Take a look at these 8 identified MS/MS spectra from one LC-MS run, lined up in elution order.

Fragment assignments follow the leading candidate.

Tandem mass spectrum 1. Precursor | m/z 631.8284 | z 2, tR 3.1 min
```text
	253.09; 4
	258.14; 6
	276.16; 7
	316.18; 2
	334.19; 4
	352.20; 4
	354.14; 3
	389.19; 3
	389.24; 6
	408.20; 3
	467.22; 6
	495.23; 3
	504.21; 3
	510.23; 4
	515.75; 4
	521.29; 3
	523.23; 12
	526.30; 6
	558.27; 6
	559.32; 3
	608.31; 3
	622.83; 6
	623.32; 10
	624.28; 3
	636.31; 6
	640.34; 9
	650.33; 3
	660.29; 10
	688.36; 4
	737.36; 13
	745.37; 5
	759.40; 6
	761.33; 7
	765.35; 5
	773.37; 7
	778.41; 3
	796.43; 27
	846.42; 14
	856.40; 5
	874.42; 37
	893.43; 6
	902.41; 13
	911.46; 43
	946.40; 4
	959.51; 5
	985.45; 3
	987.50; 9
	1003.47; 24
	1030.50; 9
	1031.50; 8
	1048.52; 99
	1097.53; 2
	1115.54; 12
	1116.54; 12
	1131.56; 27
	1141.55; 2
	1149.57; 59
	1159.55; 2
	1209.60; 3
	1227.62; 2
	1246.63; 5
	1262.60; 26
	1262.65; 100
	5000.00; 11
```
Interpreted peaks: 253.09 is int HD; 258.14 is y2-H2O+; 276.16 is y2+; 334.19 is b3-H2O+; 352.20 is b3+; 354.14 is int THD; 389.24 is y3+; 408.20 is int GVNH; 467.22 is b4+; 515.75 is y9-H2O++; 526.30 is y4+; 622.83 is precursor-H2O++; 623.32 is b6+; 640.34 is y5+; 737.36 is b7+; 796.43 is y7+; 846.42 is a8+; 856.40 is b8-H2O+; 874.42 is b8+; 911.46 is y8+; 959.51 is a9+; 987.50 is b9+; 1031.50 is y9-NH3+; 1048.52 is y9+; 1116.54 is b10+; 1131.56 is y10-H2O+; 1149.57 is y10+; 1262.65 is precursor+
Putative IDs:
- ITHDGVNHIEK, 99%
Precursor error: +0.6 ppm
Backbone bonds with an ion: 9 of 10
Neutral mass: 1261.642 Da

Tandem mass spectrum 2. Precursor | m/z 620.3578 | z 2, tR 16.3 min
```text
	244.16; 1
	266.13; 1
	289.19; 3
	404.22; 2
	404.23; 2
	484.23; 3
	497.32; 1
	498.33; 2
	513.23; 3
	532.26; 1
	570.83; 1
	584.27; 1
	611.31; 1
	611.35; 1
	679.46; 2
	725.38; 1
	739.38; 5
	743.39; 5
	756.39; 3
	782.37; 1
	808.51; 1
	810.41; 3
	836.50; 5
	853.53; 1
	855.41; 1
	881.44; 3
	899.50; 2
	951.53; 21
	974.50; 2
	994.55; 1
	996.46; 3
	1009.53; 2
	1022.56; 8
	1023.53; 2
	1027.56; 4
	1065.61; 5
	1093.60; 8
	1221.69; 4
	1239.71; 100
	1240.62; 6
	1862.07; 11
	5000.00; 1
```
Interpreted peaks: 289.19 is y3+; 404.22 is y4+; 497.32 is b4+; 570.83 is y10++; 611.35 is precursor-H2O++; 725.38 is y7-H2O+; 743.39 is y7+; 808.51 is a7+; 836.50 is b7+; 899.50 is y8+; 951.53 is b8+; 1009.53 is y9-H2O+; 1022.56 is b9+; 1027.56 is y9+; 1065.61 is a10+; 1093.60 is b10+; 1239.71 is precursor+
Putative IDs:
- VIQRPLEDAAK, 99%
Precursor error: +2.2 ppm
Backbone bonds with an ion: 8 of 10
Neutral mass: 1238.701 Da
Likely interfering peptide: HQFAPSNVDPK (2+, m/z 620.31): 244.16 is y2+; 266.13 is b2+; 484.23 is b4+; 756.39 is y7+; 782.37 is b7+; 974.50 is y9+; 996.46 is b9+

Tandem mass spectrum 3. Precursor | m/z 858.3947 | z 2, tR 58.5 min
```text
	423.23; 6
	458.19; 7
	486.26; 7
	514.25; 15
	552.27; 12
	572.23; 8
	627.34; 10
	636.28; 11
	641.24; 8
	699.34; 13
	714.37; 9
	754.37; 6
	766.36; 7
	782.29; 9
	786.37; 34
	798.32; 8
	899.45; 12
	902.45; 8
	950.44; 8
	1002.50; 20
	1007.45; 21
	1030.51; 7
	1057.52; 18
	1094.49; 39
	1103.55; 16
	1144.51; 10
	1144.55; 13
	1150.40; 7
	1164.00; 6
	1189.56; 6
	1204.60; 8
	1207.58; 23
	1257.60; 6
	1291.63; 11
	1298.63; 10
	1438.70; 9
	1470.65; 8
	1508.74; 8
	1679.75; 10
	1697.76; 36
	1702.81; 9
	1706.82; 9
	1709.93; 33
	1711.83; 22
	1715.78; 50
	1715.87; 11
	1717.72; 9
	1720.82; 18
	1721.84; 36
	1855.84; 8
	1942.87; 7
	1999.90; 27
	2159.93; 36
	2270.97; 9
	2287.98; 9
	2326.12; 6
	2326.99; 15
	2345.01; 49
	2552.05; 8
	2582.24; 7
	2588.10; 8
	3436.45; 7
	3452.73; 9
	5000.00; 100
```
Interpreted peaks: 423.23 is y3+; 552.27 is y4+; 699.34 is y5+; 786.37 is y6+; 899.45 is y7+; 1057.52 is y9+; 1470.65 is y13-NH3+; 1715.78 is precursor+
Putative IDs:
- LDSDNNGTISFEEFK, 90%
Precursor error: +3.6 ppm
Backbone bonds with an ion: 6 of 14
Protein match: EF-hand domain-containing protein (EDS130_LOCUS10187, A0A814A491)
Location: 58-72
Neutral mass: 1714.775 Da

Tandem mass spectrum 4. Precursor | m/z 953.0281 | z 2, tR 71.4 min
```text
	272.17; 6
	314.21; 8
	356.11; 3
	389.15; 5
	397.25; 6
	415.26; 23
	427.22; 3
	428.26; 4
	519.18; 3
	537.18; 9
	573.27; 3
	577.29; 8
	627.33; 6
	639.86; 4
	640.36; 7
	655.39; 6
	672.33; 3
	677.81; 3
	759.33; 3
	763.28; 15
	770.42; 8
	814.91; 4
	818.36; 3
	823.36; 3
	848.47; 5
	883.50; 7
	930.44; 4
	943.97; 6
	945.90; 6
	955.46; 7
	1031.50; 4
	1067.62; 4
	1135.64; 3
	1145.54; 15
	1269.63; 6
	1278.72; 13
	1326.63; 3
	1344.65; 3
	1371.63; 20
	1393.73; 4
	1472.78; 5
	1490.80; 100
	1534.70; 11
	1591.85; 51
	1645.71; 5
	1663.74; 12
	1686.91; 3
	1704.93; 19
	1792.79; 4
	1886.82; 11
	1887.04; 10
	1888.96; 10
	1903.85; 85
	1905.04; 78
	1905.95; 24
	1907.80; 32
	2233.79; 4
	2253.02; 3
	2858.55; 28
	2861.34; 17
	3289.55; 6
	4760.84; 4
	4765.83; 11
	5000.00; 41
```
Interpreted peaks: 272.17 is y2+; 314.21 is b3+; 397.25 is b4-H2O+; 415.26 is b4+; 428.26 is y4+; 627.33 is b6+; 639.86 is y12++; 655.39 is y6+; 770.42 is y7+; 883.50 is y8+; 1067.62 is y10+; 1135.64 is b11+; 1278.72 is y12+; 1393.73 is y13+; 1472.78 is y14-H2O+; 1490.80 is y14+; 1591.85 is y15+; 1686.91 is y16-H2O+; 1704.93 is y16+; 1905.04 is precursor+
Putative IDs:
- TVITPDPNLAIDQVGVPR, 99%
Precursor error: +2.6 ppm
Backbone bonds with an ion: 11 of 17
Neutral mass: 1904.042 Da

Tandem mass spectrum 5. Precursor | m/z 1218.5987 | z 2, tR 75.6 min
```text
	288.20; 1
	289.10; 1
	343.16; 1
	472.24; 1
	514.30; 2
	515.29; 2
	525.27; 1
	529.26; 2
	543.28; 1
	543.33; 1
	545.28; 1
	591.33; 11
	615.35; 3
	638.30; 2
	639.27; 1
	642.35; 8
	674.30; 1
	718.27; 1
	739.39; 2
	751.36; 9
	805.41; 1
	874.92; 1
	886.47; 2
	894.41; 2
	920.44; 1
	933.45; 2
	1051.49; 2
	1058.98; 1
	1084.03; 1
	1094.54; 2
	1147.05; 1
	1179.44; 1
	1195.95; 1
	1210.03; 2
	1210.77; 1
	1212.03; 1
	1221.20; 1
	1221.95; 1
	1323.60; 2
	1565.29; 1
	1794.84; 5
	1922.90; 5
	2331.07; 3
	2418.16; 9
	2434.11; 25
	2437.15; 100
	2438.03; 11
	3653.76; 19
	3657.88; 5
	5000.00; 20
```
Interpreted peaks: 514.30 is b5+; 591.33 is y5+; 642.35 is b7+; 739.39 is b8+; 751.36 is y6+; 886.47 is b9+; 933.45 is y16++; 1323.60 is y11+; 1794.84 is y15+; 1922.90 is y17+
Putative IDs:
- VTALEGAPFNINC[Carbamidomethyl]NAIC[Carbamidomethyl]PGYVR, 90%
Precursor error: +4.2 ppm
Backbone bonds with an ion: 8 of 21
Neutral mass: 2435.183 Da

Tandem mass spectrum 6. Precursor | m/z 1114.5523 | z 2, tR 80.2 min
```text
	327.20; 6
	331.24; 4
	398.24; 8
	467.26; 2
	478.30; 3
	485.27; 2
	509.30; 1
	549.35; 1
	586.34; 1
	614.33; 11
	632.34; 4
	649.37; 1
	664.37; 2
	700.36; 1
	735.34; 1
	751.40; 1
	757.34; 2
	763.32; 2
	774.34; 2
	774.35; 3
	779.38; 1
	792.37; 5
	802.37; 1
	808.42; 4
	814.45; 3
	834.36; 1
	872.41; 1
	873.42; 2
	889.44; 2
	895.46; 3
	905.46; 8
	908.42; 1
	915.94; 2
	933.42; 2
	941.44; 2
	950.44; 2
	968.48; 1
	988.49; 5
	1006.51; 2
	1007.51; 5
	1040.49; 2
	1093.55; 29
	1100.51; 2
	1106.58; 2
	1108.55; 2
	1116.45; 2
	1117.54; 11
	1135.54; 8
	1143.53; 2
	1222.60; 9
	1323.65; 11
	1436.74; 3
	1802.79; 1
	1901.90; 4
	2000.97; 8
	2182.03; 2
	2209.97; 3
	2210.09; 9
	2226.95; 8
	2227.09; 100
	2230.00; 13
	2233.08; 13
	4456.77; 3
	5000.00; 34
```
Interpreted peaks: 327.20 is b3+; 331.24 is y3+; 398.24 is b4+; 467.26 is b5-H2O+; 478.30 is y4+; 485.27 is b5+; 549.35 is y5+; 614.33 is b6-H2O+; 632.34 is b6+; 664.37 is y6+; 751.40 is y7+; 792.37 is b7+; 808.42 is y8+; 872.41 is y16++; 895.46 is y9+; 905.46 is b8+; 915.94 is y17++; 988.49 is b9-H2O+; 1006.51 is b9+; 1093.55 is y11+; 1117.54 is b10-H2O+; 1135.54 is b10+; 1222.60 is y12+; 1323.65 is y13+; 1436.74 is y14+; 1901.90 is y18+; 2000.97 is y19+
Putative IDs:
- NLVASFC[Carbamidomethyl]LTEPTSGSDAFALK, 99%
Precursor error: +3.1 ppm
Backbone bonds with an ion: 16 of 20
Protein match: Short/branched chain specific acyl-CoA dehydrogenase, mitochondrial (EDS130_LOCUS19562, A0A814NEY7)
Location: 222-242
Neutral mass: 2227.090 Da

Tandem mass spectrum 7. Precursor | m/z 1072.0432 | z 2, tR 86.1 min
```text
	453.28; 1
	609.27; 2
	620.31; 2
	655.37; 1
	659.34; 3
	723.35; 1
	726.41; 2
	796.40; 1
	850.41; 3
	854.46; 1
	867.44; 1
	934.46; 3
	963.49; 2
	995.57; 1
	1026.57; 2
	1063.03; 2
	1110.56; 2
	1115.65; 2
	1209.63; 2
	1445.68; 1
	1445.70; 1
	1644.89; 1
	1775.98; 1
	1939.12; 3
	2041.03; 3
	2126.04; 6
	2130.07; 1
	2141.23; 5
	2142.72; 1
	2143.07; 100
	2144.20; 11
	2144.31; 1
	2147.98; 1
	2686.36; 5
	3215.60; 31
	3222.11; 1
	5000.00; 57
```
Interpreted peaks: 609.27 is y5+; 620.31 is b5+; 850.41 is y7+; 934.46 is b8+; 963.49 is y8+; 1063.03 is precursor-H2O++; 1110.56 is y9+; 1209.63 is y10+
Putative IDs:
- SQLYQTNVVFIQLGDDFR, 90%
Precursor error: -1.3 ppm
Backbone bonds with an ion: 6 of 17
Neutral mass: 2142.072 Da

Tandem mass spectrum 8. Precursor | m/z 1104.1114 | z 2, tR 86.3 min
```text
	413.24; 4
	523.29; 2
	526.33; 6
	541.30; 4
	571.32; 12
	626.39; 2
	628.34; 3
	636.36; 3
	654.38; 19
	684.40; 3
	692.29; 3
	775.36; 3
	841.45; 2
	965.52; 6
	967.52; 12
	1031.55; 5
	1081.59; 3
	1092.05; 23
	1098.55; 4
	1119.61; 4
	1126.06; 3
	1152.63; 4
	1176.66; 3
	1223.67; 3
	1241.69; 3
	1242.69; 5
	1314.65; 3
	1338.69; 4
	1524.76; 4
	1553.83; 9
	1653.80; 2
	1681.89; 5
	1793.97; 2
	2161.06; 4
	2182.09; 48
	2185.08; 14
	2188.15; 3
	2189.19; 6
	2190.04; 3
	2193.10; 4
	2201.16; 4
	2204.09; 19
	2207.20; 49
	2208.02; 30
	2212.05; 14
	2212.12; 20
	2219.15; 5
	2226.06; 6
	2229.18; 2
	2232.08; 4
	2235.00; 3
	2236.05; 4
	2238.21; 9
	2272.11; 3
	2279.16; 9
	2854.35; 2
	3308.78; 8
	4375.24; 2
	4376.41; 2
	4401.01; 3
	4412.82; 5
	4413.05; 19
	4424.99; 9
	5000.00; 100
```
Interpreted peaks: 413.24 is b4+; 526.33 is b5+; 571.32 is y5+; 626.39 is a6+; 654.38 is b6+; 684.40 is y6+; 841.45 is y15++; 1031.55 is y9+; 1176.66 is b11+; 1223.67 is y11-H2O+; 1241.69 is y11+; 1553.83 is y14+; 1681.89 is y15+; 2207.20 is precursor+
Putative IDs:
- LADILQPSQPLPSYLPEIGR, 90%
Precursor error: +3.8 ppm
Backbone bonds with an ion: 7 of 19
Neutral mass: 2206.208 Da

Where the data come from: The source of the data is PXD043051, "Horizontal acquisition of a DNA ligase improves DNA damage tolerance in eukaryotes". Derived from Adineta vaga. Sample details: material: whole animal soluble protein extract. Enzyme used for proteolysis: trypsin. Analysis was carried out on timsTOF Pro.